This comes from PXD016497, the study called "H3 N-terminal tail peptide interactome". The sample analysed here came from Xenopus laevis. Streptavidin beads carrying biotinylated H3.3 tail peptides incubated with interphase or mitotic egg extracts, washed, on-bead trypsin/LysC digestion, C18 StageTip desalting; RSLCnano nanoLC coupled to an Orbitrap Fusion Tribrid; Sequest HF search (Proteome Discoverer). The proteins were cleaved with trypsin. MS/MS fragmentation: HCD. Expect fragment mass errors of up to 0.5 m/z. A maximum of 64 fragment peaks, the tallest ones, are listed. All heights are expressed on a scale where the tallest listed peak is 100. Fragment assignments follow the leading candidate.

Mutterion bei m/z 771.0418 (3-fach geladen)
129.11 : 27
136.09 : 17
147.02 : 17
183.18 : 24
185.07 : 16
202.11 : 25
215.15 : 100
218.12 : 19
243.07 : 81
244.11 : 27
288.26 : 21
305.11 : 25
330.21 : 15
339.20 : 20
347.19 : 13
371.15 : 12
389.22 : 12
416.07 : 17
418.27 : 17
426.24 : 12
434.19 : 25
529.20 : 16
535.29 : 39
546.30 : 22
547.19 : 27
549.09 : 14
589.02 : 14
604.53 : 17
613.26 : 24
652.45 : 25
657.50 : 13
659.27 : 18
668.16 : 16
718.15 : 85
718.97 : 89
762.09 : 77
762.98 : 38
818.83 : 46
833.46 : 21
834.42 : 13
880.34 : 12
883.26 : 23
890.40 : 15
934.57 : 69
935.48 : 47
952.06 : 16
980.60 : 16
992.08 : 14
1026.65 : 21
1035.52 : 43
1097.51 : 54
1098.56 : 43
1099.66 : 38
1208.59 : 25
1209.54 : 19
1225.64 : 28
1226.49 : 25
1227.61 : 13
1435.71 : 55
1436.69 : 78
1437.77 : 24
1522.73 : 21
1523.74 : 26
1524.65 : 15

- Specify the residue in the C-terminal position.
  Lysine, i.e. K.

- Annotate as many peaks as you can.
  {"y1 +K": 147.02, "y2 +A": 218.12, "y3 +S": 305.11, "y4 +L": 418.27, "y5 +K": 546.30, "y8 +DGD": 833.46, "y10 +YT": 1097.51, "y10^2": 549.09, "y11 +Q": 1225.64, "y11^2": 613.26, "y13 +PI": 1435.71, "y13^2": 718.15, "y14 +S": 1522.73, "y14^2": 762.09, "y15^2 +L": 818.83, "y16^3 +E": 589.02, "b2 +IE": 243.07, "b3 +S": 330.21, "b5 +NC": 547.19, "y1-H2O": 129.11, "y11-NH3": 1208.59, "b4-H2O": 426.24, "b5-H2O": 529.20, "b6-NH3": 659.27, "a2": 215.15, "b16^2 or y16^2": 883.26, "y17^2 or y9": 934.57, "imm(Y)": 136.09, "y8 isotope": 834.42, "y10 isotope": 1098.56, "y11-NH3 isotope": 1209.54, "y11 isotope": 1226.49}

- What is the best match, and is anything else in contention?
  IESNCELSPIQYTDGDKLSAK
Reliability: 0.99